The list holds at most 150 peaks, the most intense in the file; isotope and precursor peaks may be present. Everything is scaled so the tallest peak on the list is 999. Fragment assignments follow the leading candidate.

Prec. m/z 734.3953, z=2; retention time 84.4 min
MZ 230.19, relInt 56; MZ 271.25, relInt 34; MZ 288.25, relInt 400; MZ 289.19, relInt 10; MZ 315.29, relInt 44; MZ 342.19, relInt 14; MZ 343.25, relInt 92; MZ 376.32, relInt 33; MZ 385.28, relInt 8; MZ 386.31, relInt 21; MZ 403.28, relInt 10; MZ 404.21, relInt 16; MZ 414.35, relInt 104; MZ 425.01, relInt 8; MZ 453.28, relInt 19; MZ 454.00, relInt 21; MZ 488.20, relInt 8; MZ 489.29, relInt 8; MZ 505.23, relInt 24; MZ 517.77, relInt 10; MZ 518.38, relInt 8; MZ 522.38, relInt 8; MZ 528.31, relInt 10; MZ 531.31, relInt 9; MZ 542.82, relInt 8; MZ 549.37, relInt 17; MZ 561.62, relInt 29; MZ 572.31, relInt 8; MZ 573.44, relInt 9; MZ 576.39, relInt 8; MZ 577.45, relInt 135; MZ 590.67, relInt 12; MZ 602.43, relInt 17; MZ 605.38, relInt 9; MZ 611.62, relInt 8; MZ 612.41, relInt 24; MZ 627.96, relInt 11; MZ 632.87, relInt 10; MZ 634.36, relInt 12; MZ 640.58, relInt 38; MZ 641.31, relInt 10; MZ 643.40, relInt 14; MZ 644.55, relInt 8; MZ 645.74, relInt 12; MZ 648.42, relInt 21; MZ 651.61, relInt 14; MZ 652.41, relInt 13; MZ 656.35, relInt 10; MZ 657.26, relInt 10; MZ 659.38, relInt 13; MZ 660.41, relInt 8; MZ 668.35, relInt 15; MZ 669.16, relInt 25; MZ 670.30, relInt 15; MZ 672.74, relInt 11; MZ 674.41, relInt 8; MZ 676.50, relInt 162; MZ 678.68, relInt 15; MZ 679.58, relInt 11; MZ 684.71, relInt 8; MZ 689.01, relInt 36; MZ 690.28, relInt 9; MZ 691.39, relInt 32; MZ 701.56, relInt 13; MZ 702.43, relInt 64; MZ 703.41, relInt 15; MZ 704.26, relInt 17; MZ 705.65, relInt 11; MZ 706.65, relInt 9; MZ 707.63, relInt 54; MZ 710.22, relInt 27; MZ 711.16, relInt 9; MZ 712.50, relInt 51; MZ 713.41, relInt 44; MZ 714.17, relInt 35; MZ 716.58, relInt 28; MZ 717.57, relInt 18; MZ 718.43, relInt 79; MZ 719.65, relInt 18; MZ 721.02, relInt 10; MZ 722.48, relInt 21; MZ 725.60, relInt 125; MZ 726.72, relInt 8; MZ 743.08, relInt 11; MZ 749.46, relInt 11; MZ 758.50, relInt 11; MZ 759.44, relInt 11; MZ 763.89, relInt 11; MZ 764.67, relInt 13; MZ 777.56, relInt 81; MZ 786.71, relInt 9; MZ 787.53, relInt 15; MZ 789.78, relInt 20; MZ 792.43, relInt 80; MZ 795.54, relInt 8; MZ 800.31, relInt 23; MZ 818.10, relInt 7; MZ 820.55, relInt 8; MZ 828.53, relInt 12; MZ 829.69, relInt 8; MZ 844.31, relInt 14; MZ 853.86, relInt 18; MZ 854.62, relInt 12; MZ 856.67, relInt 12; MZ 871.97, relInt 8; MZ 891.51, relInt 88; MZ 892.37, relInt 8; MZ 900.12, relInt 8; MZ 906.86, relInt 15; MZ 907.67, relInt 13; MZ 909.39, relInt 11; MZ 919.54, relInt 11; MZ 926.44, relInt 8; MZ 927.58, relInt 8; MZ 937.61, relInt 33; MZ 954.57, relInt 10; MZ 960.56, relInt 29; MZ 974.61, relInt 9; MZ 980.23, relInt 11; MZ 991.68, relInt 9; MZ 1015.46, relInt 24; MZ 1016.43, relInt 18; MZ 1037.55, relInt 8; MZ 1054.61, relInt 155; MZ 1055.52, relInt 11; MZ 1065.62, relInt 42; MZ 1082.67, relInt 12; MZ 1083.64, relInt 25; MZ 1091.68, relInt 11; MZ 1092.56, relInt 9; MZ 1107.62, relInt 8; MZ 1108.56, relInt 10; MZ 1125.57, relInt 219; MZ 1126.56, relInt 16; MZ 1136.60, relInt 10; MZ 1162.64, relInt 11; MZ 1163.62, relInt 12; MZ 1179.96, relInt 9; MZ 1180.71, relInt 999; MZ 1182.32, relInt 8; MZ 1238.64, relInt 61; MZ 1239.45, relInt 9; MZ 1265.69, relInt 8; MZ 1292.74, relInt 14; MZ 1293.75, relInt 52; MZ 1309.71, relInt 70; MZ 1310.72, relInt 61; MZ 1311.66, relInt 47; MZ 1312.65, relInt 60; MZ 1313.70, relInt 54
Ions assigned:
- b8, 1180.71
- y2, 288.25
- y9, 1125.57
- b4, 676.50
- y8, 1054.61
- b3, 577.45
- precursor-18^2+, 725.60
- b2, 414.35
- b1, 343.25
- y7, 891.51
- b5, 777.56
- y6, 792.43
- b9, 1293.75
- a1, 315.29
- b7, 1065.62
- y2-17, 271.25
- b6, 937.61
- y5, 691.39
- a4, 648.42
- y9 M+1, 1126.56
- y8 M+1, 1055.52
- y7 M+1, 892.37
Likeliest peptide: [+229.1629]-LAYVTC[+57.0215]QDLR, probability 99%
Mods: a TMT 6/10/11-plex tag on the N-terminus and carbamidomethylation on C6 | Molecular formula: C61[13C]4H107N16[15N]O19S | Calculated mass: 1466.7754 Da | Matched intensity: 57% | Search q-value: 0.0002 | From protein: Transcription factor E2F1 (E2F1, Q01094) | Position in protein: 243-252 | Protein's organism: Homo sapiens | Neutral mass: 1466.776 Da | Stretches of unproven order: none

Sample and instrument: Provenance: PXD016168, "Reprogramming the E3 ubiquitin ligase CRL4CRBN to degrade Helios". The sample analysed here came from Homo sapiens. Conditions of this sample: run type: fraction series; strain: Jurkat; material: cells; health: T-cell acute lymphoblastic leukemia cell line; time: 4 hours; tmt channels: vehicle (DMSO) x3, ALV1 1 µM, ALV2 1 µM; fraction: 23. Digested with trypsin. Tandem mass spectra were obtained on Orbitrap Fusion Lumos by means of CID fragmentation. The fragment scans are low resolution (about ±0.5 m/z).